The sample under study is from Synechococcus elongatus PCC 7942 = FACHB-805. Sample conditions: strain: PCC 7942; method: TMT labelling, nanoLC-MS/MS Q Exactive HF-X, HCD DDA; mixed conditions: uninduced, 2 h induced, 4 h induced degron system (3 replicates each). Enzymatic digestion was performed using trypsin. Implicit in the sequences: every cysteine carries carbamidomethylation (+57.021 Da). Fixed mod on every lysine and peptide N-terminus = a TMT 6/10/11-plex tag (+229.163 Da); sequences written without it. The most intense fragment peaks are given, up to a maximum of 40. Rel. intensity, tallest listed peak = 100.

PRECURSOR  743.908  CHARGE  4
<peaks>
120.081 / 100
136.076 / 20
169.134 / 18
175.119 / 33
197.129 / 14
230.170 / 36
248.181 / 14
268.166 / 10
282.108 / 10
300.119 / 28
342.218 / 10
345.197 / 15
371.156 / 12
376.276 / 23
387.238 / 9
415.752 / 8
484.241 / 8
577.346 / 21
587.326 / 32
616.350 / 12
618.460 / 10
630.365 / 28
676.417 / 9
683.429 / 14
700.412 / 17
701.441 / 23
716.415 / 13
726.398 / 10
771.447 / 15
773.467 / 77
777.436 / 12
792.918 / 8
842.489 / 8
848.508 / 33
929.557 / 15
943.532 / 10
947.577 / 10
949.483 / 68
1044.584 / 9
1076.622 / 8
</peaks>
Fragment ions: y1 +R (175.119) | y5 (577.346) | y6 +V (676.417) | y7 +P (773.467) | y7++ (387.238) | y9 +GV (929.557) | y10 +D (1044.584) | b4 (630.365) | b5 +F (777.436) | b7 +GD (949.483) | y3-NH3 (342.218) | internal VP-CO (169.134) | internal VP (197.129) | internal PVA (268.166) | internal DPS-H2O (282.108) | internal DPS (300.119) | internal PSDA (371.156) | internal PSDAL (484.241) | imm(F) (120.081) | intact tag (230.170)
First choice: VETAFGDPSDALIVGNLDGVPVAFLAR, probability 90%
Elemental formula: C132[13C]4H215N32[15N]O41; Calculated monoisotopic mass: 2971.5858 Da; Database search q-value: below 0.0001; Species: Synechococcus elongatus; Neutral mass: 2971.603 Da